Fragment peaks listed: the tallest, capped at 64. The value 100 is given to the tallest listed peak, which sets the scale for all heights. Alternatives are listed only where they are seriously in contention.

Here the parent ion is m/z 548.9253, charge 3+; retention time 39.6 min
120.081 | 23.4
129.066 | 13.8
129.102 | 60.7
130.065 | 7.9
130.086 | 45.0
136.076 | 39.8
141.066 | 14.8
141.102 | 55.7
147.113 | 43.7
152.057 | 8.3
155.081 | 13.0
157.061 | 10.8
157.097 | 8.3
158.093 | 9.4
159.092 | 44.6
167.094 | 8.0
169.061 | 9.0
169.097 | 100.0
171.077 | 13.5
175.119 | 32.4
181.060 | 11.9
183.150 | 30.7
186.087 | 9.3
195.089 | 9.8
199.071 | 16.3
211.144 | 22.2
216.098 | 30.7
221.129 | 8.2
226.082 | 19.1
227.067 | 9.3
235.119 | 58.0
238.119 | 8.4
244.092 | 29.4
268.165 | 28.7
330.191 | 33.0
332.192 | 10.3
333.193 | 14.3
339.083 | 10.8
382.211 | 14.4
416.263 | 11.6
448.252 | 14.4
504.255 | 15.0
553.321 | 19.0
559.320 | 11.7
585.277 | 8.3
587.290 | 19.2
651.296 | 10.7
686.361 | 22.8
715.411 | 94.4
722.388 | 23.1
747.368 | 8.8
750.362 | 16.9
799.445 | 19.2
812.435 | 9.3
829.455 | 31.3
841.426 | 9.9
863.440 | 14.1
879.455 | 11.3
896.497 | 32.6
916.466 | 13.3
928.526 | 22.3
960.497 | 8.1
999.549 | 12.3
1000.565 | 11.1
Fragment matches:
147.11 y1
332.19 y3
559.32 y5
722.39 y6
916.47 y8
244.09 b2
129.10 y1-H2O
130.09 y1-NH3
226.08 b2-H2O
227.07 b2-NH3
216.10 a2
136.08 imm Y
Matches:
- NEEAGDIGHYNLGQK	probable
Modified residues: none
Molecular formula: C69H105N21O26
Precursor error: +0.1 ppm
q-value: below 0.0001
Protein: Formate dehydrogenase-O gamma subunit (fdoI, B4F0S2)
Position in protein: 100-114
Species: Proteus mirabilis
Residues whose order the peaks leave open: N1-E2, E3-I7, G8-H9, N11-L12, G13-Q14
Probably mixed in: HPLVM(+15.99)GNWK/2 at m/z 549.28, with b2 235.12, y2 333.19, y4 504.26, y5 651.30, y6 750.36, y7 863.44, y8 960.50

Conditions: Species listed for the study: Candida albicans and Proteus mirabilis HI4320. The proteins had been digested by trypsin. Note that the instrument was Q Exactive HF.